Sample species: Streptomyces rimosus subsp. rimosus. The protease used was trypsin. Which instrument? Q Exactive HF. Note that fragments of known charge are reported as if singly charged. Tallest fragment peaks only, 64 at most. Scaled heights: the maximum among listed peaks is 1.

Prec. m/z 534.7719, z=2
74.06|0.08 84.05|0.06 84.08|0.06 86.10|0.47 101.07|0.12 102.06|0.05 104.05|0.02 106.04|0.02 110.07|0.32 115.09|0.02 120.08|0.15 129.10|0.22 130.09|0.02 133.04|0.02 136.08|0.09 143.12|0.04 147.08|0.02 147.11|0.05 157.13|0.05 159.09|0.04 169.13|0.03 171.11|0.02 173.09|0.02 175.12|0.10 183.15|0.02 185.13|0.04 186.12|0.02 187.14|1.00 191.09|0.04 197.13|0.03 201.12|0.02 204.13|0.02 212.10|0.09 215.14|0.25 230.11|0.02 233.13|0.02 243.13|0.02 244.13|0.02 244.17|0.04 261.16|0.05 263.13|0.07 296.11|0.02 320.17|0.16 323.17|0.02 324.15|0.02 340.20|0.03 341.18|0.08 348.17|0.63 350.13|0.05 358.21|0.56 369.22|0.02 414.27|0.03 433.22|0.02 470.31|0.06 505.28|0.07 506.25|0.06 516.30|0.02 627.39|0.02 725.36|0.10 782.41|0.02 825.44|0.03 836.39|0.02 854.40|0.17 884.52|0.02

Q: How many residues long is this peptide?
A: The peptide is 9 residues long.

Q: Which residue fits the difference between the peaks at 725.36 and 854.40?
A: The gap equals 129.04 and corresponds to glutamate (E), which has a residue mass of 129.04.

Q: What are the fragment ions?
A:
* 147.11 = y1+ +K
* 261.16 = y2+ +N
* 358.21 = y3+ +P
* 505.28 = y4+ +F
* 725.36 = y6+ +GY
* 854.40 = y7+ +E
* 215.14 = b2+ +TL
* 129.10 = y1-H2O+
* 130.09 = y1-NH3+
* 244.13 = y2-NH3+
* 340.20 = y3-H2O+
* 341.18 = y3-NH3+
* 836.39 = y7-H2O+
* 197.13 = b2-H2O+
* 74.06 = a1+
* 187.14 = a2+
* 212.10 = int PN
* 243.13 = int LE
* 350.13 = int EGY
* 84.05 = imm E-H2O
* 84.08 = imm K-NH3
* 86.10 = imm L/I
* 102.06 = imm E
* 120.08 = imm F
* 136.08 = imm Y

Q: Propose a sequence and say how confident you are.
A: TLEGYFPNK - near certain, 99%

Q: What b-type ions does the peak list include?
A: b2.

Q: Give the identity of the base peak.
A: The peak at m/z 187.14 belongs to a2+, i.e. the first 2 residues (TL), charge 1+, minus CO.

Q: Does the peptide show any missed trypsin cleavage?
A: No site was missed.

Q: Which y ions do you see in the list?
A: y1, y2, y3, y4, y6 and y7.